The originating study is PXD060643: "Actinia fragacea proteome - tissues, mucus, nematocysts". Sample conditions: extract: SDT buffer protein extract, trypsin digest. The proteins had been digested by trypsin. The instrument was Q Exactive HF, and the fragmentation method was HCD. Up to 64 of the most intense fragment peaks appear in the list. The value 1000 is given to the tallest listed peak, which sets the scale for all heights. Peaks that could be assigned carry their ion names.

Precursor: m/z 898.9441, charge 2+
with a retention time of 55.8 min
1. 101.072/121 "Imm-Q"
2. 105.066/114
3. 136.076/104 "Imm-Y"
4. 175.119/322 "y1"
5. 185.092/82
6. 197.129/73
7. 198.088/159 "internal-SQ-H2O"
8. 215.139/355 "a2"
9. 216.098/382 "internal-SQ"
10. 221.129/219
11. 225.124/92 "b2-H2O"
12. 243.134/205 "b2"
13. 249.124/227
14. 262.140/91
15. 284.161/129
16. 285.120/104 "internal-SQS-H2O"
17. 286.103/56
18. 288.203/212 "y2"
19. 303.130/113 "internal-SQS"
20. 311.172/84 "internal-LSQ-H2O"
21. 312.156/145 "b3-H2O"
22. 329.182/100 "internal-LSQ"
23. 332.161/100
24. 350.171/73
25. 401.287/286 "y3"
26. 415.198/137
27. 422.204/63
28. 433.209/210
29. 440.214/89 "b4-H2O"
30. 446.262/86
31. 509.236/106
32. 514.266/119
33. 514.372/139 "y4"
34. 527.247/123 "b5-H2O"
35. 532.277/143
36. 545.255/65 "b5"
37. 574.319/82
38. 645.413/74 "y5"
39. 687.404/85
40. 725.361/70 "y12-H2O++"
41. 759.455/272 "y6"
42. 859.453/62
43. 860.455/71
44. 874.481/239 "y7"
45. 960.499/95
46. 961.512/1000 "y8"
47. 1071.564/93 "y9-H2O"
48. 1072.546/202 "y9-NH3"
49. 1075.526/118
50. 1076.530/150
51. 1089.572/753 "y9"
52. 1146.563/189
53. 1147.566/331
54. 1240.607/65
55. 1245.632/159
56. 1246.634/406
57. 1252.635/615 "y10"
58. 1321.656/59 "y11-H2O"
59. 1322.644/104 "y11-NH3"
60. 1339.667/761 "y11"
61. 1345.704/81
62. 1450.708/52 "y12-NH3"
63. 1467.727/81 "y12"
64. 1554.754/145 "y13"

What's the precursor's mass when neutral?
1795.874 Da [(m/z − 1.00728) × 2].

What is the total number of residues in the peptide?
Length: 15 residues.

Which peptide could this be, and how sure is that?
1. ELSQSYQSDNMLLIR (prob. 0.99)
Likely interfering peptide: TFTTVVADTGDIQAIDK (2+, m/z 897.96): 249.124 -> b2, 262.140 -> y2, 350.171 -> b3, 446.262 -> y4, 574.319 -> y5, 687.404 -> y6, 859.453 -> y8, 960.499 -> y9, 1075.526 -> y10, 1146.563 -> y11, 1245.632 -> y12